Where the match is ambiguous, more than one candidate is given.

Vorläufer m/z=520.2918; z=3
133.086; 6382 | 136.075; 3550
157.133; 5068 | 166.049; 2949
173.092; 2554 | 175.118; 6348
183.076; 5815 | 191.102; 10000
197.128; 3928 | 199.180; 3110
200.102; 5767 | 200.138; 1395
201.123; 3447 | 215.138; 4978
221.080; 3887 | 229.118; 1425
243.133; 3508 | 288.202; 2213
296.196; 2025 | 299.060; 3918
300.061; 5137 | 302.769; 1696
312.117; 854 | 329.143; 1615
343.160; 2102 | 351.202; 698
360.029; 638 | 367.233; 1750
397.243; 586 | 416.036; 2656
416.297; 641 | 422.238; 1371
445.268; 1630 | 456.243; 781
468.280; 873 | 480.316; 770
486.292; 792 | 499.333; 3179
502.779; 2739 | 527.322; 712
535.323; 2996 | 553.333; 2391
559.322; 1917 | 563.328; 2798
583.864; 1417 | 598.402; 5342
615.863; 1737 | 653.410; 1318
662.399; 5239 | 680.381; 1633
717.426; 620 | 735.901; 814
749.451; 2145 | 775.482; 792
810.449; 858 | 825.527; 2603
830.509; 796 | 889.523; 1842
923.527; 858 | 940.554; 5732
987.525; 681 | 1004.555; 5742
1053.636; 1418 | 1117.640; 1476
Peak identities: [(175.118, "y1 +R"), (288.202, "y2 +L"), (416.297, "y3 +K"), (563.328, "y4 +M[+15.9949]"), (662.399, "y5 +V"), (775.482, "y6 +I"), (889.523, "y7 +N"), (445.268, "y7++"), (1004.555, "y8 +D"), (502.779, "y8++"), (1117.640, "y9 +I"), (559.322, "y9++"), (615.863, "y10++ +L"), (680.381, "y11++ +E"), (200.102, "b2 +AQ"), (329.143, "b3 +E"), (200.138, "y3-NH3++"), (499.333, "y4-CH4SO"), (598.402, "y5-CH4SO"), (825.527, "y7-CH4SO"), (940.554, "y8-CH4SO"), (987.525, "y8-NH3"), (1053.636, "y9-CH4SO"), (527.322, "y9-CH4SO++"), (583.864, "y10-CH4SO++"), (735.901, "y12-NH3++"), (183.076, "b2-NH3"), (312.117, "b3-NH3"), (343.160, "int(IDN)"), (456.243, "int(LIDN)")]
Rank 1: AQELIDNIVM[+15.9949]KLR
Estimated confidence: 0.99
Modifications: oxidation on M10
Elemental formula: C67H119N19O21S
Intensity explained: 46%
Bond coverage: 11 of 12
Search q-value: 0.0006
Observed mass: 1557.854 Da
Stretches of unproven order: A1-Q2

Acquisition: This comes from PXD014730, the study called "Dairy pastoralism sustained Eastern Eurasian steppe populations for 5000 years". enzyme=trypsin. The instrument was Q Exactive.